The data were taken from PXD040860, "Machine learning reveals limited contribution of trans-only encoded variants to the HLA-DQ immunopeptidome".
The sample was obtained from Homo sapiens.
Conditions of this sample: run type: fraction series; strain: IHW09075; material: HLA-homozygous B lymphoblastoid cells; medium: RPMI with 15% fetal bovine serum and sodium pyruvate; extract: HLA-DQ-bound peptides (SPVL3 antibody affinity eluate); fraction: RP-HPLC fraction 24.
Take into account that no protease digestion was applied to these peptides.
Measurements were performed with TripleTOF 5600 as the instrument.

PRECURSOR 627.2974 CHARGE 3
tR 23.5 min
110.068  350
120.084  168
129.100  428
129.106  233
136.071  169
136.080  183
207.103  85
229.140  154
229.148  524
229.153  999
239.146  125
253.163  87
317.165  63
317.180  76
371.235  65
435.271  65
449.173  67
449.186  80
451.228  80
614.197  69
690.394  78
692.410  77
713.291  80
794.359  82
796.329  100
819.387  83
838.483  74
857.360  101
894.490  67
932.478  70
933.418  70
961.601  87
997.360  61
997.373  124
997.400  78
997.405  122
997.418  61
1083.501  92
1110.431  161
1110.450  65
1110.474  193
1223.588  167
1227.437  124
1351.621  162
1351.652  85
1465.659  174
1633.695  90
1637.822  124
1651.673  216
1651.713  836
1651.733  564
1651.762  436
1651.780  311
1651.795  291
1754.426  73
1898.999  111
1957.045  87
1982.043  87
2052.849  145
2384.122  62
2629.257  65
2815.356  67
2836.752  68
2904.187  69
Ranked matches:
#1 MTEDHVM(+15.99)HLLQNADPL (prob. 0.85)
PTMs: oxidation on M7; Elemental formula: C79H126N22O27S2; Order taken from the database: M1-V6, M7-H8, A13-D14, P15-L16
Ions assigned: 229.153 [y2]; 713.291 [b6]; 796.329 [b7-CH4SO]; 997.400 [b8]; 1110.474 [b9]; 1223.588 [b10]; 1351.621 [b11]; 1465.659 [b12]; 1633.695 [b14-H2O]; 1651.713 [b14]